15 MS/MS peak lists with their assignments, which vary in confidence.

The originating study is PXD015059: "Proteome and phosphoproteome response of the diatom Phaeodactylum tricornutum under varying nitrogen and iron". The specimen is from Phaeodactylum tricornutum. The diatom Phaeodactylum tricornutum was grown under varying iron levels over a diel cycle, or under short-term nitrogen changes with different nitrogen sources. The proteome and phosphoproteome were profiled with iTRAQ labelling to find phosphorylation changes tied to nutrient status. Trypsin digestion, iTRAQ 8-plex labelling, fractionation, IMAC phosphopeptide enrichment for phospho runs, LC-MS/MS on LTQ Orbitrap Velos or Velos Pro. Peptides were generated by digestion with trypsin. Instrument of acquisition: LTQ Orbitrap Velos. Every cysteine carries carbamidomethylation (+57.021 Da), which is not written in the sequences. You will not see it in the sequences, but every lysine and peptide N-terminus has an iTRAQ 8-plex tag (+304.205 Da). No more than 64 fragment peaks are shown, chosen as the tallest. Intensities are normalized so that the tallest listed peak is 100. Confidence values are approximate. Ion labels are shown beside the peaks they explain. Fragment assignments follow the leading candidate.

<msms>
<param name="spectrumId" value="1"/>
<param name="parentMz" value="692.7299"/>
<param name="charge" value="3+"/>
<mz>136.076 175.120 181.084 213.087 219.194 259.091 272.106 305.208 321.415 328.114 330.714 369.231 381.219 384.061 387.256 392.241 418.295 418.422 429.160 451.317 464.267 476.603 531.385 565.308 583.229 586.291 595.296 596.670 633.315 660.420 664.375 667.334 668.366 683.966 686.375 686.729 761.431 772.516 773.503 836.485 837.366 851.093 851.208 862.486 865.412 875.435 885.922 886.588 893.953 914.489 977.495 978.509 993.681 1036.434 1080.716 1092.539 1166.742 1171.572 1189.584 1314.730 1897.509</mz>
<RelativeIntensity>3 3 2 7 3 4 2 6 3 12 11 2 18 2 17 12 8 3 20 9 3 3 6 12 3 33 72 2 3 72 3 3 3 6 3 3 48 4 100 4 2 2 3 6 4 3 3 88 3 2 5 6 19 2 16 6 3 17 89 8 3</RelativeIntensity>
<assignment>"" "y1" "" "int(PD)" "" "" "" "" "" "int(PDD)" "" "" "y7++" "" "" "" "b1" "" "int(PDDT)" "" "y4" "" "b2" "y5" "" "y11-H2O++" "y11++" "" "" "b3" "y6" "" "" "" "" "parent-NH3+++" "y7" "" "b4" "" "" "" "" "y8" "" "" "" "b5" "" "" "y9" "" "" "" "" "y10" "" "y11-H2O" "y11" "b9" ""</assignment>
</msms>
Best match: LLEIIPDDTPVTAAFR isolated at M+1
Estimated confidence: high, 99%
Alternatives: -

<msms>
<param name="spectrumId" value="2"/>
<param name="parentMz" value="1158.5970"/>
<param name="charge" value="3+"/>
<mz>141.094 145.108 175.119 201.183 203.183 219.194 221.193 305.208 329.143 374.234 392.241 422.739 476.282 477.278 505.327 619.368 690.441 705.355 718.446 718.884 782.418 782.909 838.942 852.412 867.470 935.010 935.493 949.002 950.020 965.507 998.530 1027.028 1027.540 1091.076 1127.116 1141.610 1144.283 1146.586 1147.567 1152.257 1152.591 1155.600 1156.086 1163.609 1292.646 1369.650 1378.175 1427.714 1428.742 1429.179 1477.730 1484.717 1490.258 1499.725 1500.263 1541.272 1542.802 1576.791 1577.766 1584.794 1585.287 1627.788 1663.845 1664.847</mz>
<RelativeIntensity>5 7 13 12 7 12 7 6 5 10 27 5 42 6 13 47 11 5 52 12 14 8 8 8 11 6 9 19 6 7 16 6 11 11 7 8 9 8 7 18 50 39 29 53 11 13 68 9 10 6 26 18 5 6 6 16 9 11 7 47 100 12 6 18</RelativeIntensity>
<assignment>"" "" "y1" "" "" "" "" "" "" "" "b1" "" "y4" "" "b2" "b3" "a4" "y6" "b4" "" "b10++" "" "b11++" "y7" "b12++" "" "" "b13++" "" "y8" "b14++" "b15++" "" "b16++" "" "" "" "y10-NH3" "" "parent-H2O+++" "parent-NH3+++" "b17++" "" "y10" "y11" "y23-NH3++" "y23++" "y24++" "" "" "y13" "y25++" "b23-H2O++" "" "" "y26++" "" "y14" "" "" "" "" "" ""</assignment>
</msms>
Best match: SLNVPWYRDQIGYVGQEPTLFNDTISR isolated at M+1
Estimated confidence: high, 99%
Alternatives: -

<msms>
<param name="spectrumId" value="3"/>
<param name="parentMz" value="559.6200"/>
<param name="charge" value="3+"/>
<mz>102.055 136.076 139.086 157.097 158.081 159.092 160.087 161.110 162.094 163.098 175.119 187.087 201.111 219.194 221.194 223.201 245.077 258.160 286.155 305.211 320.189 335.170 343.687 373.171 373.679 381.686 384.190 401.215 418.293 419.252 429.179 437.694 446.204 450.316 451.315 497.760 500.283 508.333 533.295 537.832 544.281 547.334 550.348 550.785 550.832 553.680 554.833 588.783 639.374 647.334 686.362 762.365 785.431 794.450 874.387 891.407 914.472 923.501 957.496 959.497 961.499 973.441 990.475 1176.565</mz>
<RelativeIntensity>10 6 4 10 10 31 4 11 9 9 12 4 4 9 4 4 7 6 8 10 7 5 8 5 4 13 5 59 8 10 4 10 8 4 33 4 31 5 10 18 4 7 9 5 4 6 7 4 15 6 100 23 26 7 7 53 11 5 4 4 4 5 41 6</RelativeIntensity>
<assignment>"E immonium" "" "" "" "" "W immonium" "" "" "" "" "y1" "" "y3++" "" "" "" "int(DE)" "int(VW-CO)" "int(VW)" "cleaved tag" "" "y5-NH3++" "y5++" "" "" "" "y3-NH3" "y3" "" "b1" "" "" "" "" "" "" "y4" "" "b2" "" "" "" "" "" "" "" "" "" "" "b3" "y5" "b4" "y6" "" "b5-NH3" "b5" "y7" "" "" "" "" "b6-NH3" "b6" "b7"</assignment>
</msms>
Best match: NNNDEVWVPQ(+0.98)R isolated at M+1
Estimated confidence: fairly high, 90%
Alternatives: -

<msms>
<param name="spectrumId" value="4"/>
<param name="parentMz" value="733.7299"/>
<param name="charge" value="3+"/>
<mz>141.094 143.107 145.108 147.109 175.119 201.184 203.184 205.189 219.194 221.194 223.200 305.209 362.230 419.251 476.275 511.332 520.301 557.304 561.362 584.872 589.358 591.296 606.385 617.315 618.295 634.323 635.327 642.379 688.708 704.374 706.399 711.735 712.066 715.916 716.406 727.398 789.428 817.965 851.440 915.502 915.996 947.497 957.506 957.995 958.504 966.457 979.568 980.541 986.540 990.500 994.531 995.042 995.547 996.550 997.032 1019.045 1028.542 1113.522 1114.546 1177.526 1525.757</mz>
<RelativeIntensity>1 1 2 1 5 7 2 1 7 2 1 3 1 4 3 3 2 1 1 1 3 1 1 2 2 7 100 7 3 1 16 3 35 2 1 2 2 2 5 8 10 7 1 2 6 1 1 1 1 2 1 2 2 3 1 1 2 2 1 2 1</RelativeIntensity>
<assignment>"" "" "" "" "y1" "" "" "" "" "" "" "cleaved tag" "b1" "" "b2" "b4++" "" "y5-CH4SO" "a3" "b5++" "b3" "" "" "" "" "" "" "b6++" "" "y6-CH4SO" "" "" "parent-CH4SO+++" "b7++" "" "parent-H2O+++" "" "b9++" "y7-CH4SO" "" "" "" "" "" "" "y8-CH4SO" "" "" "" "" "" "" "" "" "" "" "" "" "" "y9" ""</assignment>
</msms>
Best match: GNLKFDFFGM(+15.99)LER isolated at M+1
Estimated confidence: fairly high, 85%
Alternatives: -

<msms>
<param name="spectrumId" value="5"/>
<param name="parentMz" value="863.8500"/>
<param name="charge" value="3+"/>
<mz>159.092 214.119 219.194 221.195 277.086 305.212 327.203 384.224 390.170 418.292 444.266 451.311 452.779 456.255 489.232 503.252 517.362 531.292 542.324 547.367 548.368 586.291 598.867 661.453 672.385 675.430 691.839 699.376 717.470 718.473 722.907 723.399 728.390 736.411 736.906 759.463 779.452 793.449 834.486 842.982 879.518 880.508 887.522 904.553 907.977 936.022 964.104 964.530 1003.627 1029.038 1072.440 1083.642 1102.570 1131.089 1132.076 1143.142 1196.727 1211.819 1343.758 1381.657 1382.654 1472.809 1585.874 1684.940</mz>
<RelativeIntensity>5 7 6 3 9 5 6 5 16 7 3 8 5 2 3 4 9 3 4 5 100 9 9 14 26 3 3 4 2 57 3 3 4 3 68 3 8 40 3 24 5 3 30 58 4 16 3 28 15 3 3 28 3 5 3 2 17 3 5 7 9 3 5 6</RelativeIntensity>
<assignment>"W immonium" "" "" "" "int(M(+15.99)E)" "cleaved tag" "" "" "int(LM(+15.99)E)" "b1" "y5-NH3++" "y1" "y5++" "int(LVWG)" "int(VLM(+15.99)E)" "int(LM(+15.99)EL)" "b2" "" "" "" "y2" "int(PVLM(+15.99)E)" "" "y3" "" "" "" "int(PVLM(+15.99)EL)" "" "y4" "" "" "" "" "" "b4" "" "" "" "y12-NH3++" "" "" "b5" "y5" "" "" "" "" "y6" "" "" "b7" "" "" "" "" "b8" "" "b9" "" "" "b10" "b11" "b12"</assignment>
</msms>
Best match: LVQNQPVLM(+15.99)ELVWGLPK isolated at M+1
Estimated confidence: high, 99%
Alternatives: -

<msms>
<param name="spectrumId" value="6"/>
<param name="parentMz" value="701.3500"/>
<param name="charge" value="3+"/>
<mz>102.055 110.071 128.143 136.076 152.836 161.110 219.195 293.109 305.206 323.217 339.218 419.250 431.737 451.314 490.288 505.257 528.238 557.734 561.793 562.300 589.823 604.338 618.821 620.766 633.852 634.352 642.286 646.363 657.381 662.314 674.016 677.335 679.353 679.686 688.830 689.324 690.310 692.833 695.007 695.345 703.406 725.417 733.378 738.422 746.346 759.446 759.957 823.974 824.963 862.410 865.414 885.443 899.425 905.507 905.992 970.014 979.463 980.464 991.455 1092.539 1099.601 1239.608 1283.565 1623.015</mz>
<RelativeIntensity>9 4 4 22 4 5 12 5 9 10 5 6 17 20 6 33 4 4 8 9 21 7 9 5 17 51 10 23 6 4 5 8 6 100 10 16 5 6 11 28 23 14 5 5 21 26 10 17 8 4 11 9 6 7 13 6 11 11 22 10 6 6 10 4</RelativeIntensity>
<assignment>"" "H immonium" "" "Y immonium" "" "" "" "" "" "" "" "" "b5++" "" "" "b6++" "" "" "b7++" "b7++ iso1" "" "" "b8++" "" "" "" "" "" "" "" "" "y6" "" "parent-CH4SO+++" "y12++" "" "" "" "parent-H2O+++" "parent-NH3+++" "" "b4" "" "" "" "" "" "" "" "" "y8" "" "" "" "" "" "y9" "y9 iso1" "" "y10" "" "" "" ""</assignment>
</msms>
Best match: ASYVHM(+15.99)LNSTLCATGR isolated at M+1
Estimated confidence: low, 55%
Alternatives: -

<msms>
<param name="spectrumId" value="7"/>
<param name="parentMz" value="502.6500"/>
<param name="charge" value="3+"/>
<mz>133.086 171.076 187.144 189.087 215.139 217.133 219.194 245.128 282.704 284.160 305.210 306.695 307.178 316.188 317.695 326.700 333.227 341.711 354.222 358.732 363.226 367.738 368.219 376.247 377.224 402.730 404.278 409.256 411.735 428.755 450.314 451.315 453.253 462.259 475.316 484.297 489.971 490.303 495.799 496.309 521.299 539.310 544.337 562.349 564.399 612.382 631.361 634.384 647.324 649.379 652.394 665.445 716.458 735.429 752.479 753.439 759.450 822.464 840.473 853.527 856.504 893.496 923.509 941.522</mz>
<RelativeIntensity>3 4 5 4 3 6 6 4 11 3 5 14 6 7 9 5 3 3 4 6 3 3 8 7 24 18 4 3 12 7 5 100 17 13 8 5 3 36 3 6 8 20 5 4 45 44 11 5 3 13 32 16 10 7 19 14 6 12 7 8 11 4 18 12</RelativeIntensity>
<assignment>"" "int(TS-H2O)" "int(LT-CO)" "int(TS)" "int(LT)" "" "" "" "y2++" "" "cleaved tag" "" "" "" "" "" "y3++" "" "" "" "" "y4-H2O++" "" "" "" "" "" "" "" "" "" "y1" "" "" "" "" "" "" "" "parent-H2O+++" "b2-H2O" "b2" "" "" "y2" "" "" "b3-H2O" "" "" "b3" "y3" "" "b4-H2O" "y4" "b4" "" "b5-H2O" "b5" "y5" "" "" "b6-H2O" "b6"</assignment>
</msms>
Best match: FSLTSTLK isolated at M+1
Estimated confidence: high, 99%
Alternatives: -

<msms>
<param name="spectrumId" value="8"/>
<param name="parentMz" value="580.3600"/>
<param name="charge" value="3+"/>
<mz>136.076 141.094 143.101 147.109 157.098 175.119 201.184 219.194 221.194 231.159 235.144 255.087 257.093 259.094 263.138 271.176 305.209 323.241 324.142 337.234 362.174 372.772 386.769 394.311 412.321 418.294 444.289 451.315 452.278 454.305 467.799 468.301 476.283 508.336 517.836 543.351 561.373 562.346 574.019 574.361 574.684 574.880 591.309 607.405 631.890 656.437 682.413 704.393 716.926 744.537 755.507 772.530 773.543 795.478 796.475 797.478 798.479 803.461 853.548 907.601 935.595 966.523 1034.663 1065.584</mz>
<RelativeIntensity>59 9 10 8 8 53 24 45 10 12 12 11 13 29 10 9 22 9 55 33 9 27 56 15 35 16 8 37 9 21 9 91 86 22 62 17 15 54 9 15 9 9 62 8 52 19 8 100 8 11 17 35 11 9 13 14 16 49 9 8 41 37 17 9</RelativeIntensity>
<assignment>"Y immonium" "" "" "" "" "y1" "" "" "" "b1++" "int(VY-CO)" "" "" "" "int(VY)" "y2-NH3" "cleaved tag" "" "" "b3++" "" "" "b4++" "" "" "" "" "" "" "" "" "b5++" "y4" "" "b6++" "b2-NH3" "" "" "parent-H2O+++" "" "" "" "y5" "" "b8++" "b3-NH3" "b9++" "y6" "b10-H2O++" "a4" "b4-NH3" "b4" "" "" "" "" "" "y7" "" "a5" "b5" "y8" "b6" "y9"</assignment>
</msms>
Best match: RVLVYVLDTSLR isolated at M+1
Estimated confidence: high, 99%
Alternatives: -

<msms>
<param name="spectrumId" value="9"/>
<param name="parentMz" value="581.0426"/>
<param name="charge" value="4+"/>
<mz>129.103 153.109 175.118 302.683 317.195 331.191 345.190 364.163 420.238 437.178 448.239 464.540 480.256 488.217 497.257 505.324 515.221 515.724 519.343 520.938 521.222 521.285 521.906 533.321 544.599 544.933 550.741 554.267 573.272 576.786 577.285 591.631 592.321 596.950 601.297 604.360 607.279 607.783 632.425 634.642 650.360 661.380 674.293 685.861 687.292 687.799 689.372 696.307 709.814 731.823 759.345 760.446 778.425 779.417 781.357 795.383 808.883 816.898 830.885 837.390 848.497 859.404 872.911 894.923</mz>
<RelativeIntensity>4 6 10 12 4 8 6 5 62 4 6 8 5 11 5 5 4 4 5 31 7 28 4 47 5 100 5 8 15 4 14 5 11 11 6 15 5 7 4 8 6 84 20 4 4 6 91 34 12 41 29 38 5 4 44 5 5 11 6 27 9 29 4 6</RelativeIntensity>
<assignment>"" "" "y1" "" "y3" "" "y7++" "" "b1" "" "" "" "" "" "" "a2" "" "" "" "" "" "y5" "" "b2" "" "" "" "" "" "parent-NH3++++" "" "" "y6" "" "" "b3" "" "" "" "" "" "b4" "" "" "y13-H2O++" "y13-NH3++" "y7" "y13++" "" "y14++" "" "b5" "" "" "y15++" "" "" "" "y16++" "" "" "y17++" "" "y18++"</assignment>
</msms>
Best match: DLAGVVAPTGFFDPAGFAAR, carrying a calcium ion in place of two protons (+37.947 Da) at an undetermined site
Estimated confidence: fairly high, 90%
Alternatives: -

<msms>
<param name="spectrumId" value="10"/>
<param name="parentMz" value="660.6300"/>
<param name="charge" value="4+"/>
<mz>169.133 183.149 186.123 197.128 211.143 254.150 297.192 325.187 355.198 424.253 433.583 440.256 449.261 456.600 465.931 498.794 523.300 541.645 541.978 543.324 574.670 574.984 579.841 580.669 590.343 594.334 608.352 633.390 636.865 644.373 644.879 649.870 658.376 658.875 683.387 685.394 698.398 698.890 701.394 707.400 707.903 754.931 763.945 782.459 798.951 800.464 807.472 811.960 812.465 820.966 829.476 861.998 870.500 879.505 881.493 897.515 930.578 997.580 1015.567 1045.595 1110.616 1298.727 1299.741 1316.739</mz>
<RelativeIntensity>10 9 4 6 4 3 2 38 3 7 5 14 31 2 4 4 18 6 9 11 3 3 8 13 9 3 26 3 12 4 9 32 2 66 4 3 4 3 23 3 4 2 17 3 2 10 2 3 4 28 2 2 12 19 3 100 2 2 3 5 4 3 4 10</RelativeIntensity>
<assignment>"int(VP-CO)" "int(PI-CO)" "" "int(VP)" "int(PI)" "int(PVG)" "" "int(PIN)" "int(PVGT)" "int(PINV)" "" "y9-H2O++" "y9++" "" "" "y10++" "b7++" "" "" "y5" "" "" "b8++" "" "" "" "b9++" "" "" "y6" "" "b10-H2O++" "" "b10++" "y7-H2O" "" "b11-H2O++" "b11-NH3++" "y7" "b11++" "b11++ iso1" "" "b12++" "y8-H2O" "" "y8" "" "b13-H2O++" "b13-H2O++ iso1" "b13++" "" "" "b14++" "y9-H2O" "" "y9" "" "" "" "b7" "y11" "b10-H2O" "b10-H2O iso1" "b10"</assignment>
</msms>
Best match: RGVEAIDLGTPINVPVGTPTLGR isolated at M+3
Estimated confidence: high, 99%
Alternatives: -

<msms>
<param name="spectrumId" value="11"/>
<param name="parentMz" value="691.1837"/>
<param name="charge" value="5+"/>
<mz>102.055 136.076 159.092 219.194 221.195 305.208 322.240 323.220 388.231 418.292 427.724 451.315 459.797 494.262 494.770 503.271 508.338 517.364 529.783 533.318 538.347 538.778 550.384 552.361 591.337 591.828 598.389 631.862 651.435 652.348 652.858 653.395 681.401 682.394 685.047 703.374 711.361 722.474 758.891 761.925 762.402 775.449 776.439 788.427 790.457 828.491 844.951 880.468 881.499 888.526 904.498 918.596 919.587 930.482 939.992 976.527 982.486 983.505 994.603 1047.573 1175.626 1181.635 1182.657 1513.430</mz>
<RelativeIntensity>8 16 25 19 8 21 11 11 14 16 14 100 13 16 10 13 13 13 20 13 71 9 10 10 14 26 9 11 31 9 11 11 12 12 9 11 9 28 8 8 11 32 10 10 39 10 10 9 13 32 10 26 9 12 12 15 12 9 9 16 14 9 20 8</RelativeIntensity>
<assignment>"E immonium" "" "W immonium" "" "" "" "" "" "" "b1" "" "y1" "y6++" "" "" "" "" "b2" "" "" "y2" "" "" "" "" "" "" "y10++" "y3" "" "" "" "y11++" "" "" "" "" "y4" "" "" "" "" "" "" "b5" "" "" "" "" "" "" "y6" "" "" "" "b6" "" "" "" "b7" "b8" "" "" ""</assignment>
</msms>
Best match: LVGSEWAQQTESSLGLVVGATDPVALSK isolated at M+1
Estimated confidence: fairly high, 90%
Alternatives: -

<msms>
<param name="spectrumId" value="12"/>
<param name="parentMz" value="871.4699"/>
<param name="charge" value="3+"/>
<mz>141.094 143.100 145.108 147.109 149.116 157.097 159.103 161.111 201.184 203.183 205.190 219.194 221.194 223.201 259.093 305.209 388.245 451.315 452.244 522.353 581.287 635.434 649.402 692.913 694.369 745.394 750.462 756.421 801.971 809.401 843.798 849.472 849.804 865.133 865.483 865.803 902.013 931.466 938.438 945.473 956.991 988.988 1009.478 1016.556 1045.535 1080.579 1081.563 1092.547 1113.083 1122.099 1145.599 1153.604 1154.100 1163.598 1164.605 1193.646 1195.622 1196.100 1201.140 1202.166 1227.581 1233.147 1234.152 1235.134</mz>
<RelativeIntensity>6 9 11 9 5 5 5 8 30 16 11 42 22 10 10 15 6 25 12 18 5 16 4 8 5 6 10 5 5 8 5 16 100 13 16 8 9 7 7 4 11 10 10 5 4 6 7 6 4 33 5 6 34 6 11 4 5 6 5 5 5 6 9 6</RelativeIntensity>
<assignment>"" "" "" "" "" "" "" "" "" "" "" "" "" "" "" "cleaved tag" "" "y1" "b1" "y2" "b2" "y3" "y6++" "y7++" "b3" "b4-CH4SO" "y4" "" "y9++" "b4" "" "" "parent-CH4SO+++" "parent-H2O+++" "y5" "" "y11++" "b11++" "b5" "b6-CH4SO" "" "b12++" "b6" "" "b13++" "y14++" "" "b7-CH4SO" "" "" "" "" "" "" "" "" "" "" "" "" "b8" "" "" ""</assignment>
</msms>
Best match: M(+15.99)ELDEAFASKDDIAK isolated at M+1
Estimated confidence: high, 99%
Alternatives: -

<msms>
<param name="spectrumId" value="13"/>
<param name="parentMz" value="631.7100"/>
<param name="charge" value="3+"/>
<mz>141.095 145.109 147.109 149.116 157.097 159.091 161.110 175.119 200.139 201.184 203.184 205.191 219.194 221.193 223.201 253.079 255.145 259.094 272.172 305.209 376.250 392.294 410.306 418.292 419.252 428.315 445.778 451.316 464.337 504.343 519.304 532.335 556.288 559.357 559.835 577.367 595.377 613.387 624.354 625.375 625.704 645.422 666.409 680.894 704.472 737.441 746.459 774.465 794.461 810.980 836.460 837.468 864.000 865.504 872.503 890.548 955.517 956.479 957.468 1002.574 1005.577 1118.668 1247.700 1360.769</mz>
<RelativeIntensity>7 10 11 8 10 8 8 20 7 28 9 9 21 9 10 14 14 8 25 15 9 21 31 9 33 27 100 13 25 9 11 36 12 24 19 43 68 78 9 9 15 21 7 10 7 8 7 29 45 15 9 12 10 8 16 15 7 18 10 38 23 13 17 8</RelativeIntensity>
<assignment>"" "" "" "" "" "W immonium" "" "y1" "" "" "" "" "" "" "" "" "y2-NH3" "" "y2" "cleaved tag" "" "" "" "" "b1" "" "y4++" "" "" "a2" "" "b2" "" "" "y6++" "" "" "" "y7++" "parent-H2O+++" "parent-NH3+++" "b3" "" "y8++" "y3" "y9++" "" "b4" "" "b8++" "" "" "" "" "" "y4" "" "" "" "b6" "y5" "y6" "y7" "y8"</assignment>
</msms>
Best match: NLLEIDWKPR isolated at M+1
Estimated confidence: high, 99%
Alternatives: -

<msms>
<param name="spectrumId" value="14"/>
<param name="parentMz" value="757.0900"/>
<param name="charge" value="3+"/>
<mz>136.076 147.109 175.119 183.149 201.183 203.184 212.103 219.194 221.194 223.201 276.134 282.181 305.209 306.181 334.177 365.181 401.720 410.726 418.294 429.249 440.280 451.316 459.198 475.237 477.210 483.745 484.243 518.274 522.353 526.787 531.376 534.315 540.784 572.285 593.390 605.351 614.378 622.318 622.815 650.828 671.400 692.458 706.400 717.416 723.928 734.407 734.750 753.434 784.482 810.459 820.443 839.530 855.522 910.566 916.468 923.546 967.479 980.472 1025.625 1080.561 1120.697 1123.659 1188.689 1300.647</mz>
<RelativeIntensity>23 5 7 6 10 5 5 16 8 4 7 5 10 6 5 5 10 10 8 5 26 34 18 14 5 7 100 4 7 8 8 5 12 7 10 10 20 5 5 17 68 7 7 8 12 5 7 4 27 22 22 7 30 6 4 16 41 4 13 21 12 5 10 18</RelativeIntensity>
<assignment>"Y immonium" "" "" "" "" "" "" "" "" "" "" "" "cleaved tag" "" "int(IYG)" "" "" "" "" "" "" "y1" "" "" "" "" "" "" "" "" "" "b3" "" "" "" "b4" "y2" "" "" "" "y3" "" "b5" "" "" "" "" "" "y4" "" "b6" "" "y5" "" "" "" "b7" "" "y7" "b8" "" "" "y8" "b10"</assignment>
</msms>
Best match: TGAATNM(+15.99)IYGIALGYK isolated at M+1
Estimated confidence: high, 99%
Alternatives: -

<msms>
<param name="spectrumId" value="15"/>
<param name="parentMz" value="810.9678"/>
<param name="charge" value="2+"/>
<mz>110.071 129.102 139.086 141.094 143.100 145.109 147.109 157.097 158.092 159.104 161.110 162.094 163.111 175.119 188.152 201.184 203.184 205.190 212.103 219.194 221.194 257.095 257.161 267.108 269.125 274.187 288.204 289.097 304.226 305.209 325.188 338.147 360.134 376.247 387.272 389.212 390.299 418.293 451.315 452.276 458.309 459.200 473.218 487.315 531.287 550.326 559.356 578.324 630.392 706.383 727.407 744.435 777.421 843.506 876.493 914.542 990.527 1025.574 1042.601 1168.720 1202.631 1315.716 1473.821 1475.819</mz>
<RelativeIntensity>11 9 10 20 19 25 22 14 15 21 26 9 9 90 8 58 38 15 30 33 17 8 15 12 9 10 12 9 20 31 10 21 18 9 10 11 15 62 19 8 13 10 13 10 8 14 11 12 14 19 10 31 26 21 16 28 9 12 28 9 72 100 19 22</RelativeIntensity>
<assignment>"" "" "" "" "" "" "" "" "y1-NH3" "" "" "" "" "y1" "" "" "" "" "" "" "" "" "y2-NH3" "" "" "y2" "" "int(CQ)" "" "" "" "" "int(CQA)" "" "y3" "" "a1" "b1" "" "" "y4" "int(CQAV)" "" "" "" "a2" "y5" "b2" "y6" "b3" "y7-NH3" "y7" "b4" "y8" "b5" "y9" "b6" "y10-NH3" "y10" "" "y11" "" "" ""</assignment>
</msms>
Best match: LCQAVNATALVR isolated at M+1
Estimated confidence: high, 99%
Alternatives: -